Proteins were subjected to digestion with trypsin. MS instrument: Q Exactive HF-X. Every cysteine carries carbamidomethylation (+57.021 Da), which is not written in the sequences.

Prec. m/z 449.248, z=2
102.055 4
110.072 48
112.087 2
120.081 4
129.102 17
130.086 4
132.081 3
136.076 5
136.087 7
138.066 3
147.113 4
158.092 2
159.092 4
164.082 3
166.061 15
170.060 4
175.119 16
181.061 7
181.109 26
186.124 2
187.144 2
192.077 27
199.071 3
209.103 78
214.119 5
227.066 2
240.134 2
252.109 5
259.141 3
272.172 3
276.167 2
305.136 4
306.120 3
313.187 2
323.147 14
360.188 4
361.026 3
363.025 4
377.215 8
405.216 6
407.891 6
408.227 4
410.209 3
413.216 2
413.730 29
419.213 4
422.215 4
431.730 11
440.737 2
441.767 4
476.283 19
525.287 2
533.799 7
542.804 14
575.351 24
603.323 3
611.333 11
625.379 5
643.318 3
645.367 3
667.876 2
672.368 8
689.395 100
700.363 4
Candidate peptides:
* AHNVVTTR (confidence 99%)
Mods: none | Formula: C37H64N14O12 | Monoisotopic mass: 896.4828 Da | Intensity explained: 66% | Bonds covered: 7 of 7 | Cleavage: one end was not made by the enzyme | Order not fixed by the main ion series: none
Fragment annotation:
110.072,imm. H
112.087,imm. R-NH3
158.092,y1-NH3
175.119,y1
181.109,a2
186.124,int. NV-CO
209.103,b2
214.119,int. NV
252.109,int. HN
259.141,y2-NH3
276.167,y2
305.136,b3-H2O
306.120,b3-NH3
313.187,int. NVV
323.147,b3
360.188,y3-NH3
377.215,y3
405.216,y7-NH3++
413.730,y7++
422.215,b4
440.737,parent-NH3++
476.283,y4
575.351,y5
672.368,y6-NH3
689.395,y6